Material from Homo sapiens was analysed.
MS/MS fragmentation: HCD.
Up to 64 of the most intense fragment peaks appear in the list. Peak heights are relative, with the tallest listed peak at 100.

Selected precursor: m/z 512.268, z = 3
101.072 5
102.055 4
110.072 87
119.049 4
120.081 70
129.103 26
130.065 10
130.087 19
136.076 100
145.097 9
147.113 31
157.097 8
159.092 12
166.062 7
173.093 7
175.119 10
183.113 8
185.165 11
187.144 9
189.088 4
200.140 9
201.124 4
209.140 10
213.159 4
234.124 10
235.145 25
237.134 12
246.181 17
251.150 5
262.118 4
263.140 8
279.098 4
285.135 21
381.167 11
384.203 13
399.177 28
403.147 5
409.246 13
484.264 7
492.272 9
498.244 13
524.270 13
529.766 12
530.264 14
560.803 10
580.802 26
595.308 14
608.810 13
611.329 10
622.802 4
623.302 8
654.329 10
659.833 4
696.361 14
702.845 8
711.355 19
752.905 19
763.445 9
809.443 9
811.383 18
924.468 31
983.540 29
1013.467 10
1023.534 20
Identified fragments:
147.113,y_1+ +K
246.181,y_2+ +V
409.246,y_3+ +Y
524.270,y_4+ +D
595.308,y_5+ +A
696.361,y_6+ +T
811.383,y_7+ +D
924.468,y_8+ +L
1023.534,y_9+ +V
580.802,y_10++ +H
654.329,y_11++ +F
711.355,y_12++ +N
611.329,b_5+
129.103,y_1-H2O+
130.087,y_1-NH3+
702.845,y_12-NH3++
200.140,a_2+
145.097,internal TA-CO
173.093,internal TA
185.165,internal VL-CO
209.140,internal HV-CO
213.159,internal VL
234.124,internal NF-CO
235.145,internal YV-CO
237.134,internal HV
262.118,internal NF
263.140,internal YV
279.098,internal DY
285.135,internal FH
384.203,internal FHV
399.177,internal NFH
403.147,internal DTAD
498.244,internal NFHV
110.072,Imm-H
120.081,Imm-F
136.076,Imm-Y
Matches:
1. INFHVLDTADYVK (prob. 99%)
Modified residues: none | Molecular formula: C71H107N17O21 | Monoisotopic mass: 1533.7827 Da | Intensity explained: 74% | From protein: Integrin alpha-11 (ITGA11, Q9UKX5) | Neutral mass: 1533.782 Da | Order taken from the database: none